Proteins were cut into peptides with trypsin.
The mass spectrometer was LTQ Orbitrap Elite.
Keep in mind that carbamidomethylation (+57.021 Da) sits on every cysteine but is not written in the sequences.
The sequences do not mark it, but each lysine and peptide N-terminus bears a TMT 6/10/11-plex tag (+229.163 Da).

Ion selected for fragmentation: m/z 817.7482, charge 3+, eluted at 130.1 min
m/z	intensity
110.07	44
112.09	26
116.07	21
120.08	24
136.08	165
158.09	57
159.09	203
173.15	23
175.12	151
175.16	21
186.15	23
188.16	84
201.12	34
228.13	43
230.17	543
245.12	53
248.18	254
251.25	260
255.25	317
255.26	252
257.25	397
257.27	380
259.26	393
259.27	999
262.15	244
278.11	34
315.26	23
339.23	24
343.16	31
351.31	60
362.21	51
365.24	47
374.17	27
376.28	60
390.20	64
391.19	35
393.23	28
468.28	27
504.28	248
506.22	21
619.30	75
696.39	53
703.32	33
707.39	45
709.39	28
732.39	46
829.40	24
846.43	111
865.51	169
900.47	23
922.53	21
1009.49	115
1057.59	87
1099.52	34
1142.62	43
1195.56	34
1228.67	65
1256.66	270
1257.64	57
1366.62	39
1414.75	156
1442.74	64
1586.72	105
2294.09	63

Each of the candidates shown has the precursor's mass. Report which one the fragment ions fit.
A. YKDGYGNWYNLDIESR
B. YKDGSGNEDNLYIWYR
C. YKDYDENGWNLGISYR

A
Matched b and y ions stand at 16 for A, 5 for B and 4 for C.

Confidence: almost certain
Explained peaks: 230.17 whole tag | 1256.66 b7 | 504.28 y4 | 262.15 y2 | 159.09 W immonium | 865.51 b3 | 136.08 Y immonium | 1414.75 a8 | 175.12 y1 | 1009.49 y8 | 846.43 y7 | 1586.72 y13 | 619.30 y5 | 1228.67 a7 | 1442.74 b8 | 158.09 y1-NH3 | 245.12 y2-NH3 | 365.24 a1 | 732.39 y6 | 1142.62 b6 | 391.19 y3 | 278.11 int. GYG | 1195.56 y9 | 343.16 int. NLD | 393.23 b1 | 374.17 y3-NH3 | 112.09 R-NH3 immonium | 829.40 y7-NH3 | 506.22 int. YNLD | 922.53 b4